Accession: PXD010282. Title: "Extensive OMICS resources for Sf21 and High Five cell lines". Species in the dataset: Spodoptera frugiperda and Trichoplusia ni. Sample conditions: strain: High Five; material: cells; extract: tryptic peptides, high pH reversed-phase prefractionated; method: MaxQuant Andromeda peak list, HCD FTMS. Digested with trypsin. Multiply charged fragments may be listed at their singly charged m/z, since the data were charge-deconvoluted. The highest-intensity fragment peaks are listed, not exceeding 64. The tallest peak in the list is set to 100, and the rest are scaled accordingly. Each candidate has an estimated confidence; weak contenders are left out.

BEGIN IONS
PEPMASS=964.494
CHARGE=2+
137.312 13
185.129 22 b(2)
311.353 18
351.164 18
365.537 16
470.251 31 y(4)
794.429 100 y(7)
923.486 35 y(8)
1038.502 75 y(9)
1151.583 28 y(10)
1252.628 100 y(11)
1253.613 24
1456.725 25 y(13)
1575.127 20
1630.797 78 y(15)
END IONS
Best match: ALLSSGFTLDEPQVHASR
Estimated confidence: 0.99
Modifications: none; Calculated mass: 1926.9799 Da; Bond coverage: 9 of 17; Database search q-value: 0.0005; Measured neutral mass: 1926.973 Da; Peptide ends: one end was not made by the enzyme